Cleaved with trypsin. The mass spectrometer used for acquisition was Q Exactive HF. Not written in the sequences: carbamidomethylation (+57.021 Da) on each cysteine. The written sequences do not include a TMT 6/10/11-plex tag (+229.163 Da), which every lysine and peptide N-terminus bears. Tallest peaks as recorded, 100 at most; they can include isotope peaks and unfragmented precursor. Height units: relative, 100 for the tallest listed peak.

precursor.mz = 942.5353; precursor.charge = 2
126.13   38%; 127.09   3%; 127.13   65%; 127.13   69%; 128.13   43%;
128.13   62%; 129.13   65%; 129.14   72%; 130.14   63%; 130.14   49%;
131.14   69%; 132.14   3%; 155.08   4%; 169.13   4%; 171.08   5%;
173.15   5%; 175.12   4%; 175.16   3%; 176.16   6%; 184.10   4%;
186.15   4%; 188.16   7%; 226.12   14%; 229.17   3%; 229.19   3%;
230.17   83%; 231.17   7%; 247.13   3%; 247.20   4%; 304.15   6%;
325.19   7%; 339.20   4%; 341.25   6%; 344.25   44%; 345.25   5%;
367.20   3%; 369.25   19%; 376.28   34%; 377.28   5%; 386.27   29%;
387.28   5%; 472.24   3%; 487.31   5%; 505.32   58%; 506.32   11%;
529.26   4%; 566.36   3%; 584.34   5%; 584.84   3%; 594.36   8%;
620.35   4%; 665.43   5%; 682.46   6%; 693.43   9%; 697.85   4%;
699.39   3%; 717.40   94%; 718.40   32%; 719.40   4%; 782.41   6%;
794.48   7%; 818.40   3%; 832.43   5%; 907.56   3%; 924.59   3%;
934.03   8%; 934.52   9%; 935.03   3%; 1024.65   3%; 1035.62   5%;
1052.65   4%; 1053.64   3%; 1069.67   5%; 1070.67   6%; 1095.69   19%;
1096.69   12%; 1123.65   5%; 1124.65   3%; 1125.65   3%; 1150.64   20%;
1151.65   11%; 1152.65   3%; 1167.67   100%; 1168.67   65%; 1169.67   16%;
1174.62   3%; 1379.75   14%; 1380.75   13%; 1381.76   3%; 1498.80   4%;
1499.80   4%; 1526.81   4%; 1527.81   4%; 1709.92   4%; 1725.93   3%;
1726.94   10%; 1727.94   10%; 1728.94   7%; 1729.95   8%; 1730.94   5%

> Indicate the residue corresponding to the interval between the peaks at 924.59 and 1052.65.
Between the peaks lies a gap of 128.06, matching glutamine (Q), for which the residue mass is 128.06.

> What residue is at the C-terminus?
K, lysine.

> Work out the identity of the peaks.
376.28  y1+ +K
505.32  y2+ +E
620.35  y3+ +D
717.40  y4+ +P
832.43  y5+ +D
1174.62  y8+ +TLQ
1498.80  y11+ +PQV
386.27  b1+ +R
924.59  b6+
1052.65  b7+ +Q
1167.67  b8+ +D
584.34  b8++
1379.75  b10+ +PD
487.31  y2-H2O+
699.39  y4-H2O+
594.36  b3-NH3+
693.43  b4-NH3+
794.48  b5-NH3+
907.56  b6-NH3+
1035.62  b7-NH3+
1150.64  b8-NH3+
1024.65  a7+
934.03  precursor-NH3++
226.12  internal PQ
325.19  internal PQV
230.17  intact tag
126.13  reporter
127.13  reporter
127.13  reporter
128.13  reporter
128.13  reporter
129.13  reporter
129.14  reporter
130.14  reporter
130.14  reporter
131.14  reporter
132.14  reporter isotope
231.17  intact tag isotope
377.28  y1+ isotope
387.28  b1+ isotope
506.32  y2+ isotope
584.84  b8++ isotope
718.40  y4+ isotope
719.40  y4+ 2nd isotope
934.52  precursor-NH3++ isotope
935.03  precursor-NH3++ 2nd isotope
1151.65  b8-NH3+ isotope
1152.65  b8-NH3+ 2nd isotope
1168.67  b8+ isotope
1169.67  b8+ 2nd isotope
1380.75  b10+ isotope
1381.76  b10+ 2nd isotope
1499.80  y11+ isotope

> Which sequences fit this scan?
* RPQVTLQDPDEK (0.99)